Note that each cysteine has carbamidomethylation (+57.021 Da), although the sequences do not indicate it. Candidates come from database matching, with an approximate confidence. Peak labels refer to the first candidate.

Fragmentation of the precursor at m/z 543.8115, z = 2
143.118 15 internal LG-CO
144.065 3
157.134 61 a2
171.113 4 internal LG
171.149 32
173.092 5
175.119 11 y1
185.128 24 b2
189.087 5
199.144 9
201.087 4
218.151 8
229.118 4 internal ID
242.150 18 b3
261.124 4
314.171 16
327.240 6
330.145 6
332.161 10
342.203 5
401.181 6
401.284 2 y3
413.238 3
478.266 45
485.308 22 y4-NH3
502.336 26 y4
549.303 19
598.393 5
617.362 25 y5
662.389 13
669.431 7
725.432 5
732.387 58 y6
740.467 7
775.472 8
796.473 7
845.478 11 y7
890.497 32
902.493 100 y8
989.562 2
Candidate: ALGIDDTLIR, probability 0.99
PTMs: none; Elemental formula: C47H83N13O16; Error: +0.3 ppm; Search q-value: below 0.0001; Protein: Cystathionine gamma-synthase (B9G79_00685, A0A1Z3ND33); Protein's organism: Bdellovibrio bacteriovorus

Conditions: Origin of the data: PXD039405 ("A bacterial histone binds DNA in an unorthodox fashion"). Conditions of this sample: organism: Bdellovibrio bacteriovorus; material: cells; extract: whole cell extract; method: Q Exactive, HCD, 120 min gradient. The proteins underwent trypsin digestion. For these spectra the fragmentation method was HCD.